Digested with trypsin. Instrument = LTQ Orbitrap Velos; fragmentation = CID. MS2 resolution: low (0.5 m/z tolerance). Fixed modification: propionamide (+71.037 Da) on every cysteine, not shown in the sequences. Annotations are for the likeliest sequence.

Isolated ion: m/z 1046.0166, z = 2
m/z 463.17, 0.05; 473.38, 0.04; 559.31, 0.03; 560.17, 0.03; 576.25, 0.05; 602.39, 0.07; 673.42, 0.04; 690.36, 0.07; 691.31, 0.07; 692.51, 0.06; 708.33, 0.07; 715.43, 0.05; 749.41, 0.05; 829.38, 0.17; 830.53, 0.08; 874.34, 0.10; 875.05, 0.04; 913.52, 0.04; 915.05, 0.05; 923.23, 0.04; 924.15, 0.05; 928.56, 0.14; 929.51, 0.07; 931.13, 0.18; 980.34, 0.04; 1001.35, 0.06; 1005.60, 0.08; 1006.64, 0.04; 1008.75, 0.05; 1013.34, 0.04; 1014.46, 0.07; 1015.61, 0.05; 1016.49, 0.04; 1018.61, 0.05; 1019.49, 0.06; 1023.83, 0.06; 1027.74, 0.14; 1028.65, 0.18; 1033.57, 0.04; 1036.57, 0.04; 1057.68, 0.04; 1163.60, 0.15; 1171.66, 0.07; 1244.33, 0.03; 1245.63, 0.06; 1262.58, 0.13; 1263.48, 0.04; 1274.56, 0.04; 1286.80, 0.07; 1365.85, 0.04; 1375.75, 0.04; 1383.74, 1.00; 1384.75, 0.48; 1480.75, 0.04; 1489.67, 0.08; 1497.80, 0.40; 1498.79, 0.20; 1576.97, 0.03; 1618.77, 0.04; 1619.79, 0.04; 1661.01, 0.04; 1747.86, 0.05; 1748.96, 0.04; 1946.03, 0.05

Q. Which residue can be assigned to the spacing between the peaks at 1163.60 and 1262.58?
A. Taking the difference yields 98.98, in agreement with valine (V), residue mass 99.07.

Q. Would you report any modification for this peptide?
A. Negative.

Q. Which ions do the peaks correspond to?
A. 473.38 -> y(4); 602.39 -> y(5) +E; 715.43 -> y(6) +L; 829.38 -> y(7) +N; 928.56 -> y(8) +V; 1057.68 -> y(9) +E; 1171.66 -> y(10) +N; 1286.80 -> y(11) +D; 1383.74 -> y(12) +P; 1497.80 -> y(13) +N; 749.41 -> y(13)^2; 1747.86 -> y(15) +SY; 874.34 -> y(15)^2; 931.13 -> y(16)^2 +I; 708.33 -> b(6); 1163.60 -> b(10); 1262.58 -> b(11) +V; 1489.67 -> b(13) +NL; 1618.77 -> b(14) +E; 1365.85 -> y(12)-18; 1480.75 -> y(13)-17; 576.25 -> b(5)-18; 690.36 -> b(6)-18; 691.31 -> b(6)-17; 1245.63 -> b(11)-17; 830.53 -> y(7) 13C; 929.51 -> y(8) 13C; 1263.48 -> b(11) 13C; 1384.75 -> y(12) 13C; 1498.79 -> y(13) 13C; 1619.79 -> b(14) 13C; 1748.96 -> y(15) 13C

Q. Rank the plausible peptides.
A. TEISYNPDNEVNLENLVK
ID confidence: 0.99

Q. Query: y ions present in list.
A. y4, y5, y6, y7, y8, y9, y10, y11, y12, y13, y15 and y16.

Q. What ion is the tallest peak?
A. The signal at m/z 1383.74 corresponds to y(12), namely the last 12 residues (PDNEVNLENLVK), charge 1+.